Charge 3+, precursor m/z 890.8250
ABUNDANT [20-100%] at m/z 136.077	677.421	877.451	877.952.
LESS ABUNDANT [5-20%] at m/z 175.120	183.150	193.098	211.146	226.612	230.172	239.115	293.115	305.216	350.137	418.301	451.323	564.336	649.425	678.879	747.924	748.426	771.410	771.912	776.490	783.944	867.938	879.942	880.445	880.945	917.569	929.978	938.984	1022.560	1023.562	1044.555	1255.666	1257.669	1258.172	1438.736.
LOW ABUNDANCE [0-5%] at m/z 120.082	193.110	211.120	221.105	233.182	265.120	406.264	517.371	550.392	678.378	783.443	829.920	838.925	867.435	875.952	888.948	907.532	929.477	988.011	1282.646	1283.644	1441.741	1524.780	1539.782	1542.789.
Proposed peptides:
- [+304.2071]-IVLATDPDADRLAVAELQENGR: 90%
Modified residues: a TMTpro tag on the N-terminus
Elemental formula: C108[13C]7H193N31[15N]2O39
Source protein: Glucose 1,6-bisphosphate synthase (Pgm2l1, Q8CAA7)
Location: 327-348
Organism: Mus musculus
Measured neutral mass: 2669.453 Da
Stretches of unproven order: L3-D6, P7-D8, A9-D10, R11-G21
Explained peaks: 175.12: y1 +R; 678.38: y12++; 771.41: y14++ +AD; 877.45: y16++ +PD; 418.30: b1 +[+304.2071]-I; 517.37: b2 +V; 917.57: b6; 1524.78: y14-NH3; 783.94: b12-H2O++; 305.22: tag ion; 678.88: y12++ isotope; 771.91: y14++ isotope; 877.95: y16++ isotope

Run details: The sample was sourced from Mus musculus. The study examines how protein solubility changes in mouse neocortex during aging, profiling the insoluble proteome (insolubilome) as a readout of proteostasis. Neocortex tissue fractions from mice of different ages were labelled with 18-plex TMT, pooled and fractionated, so every run contains all conditions. Recorded for this sample: run type: fraction series; material: neocortex; fraction: basic pH fraction 64. The digestion used trypsin. Precursors were fragmented using HCD; instrument: Orbitrap Exploris 480.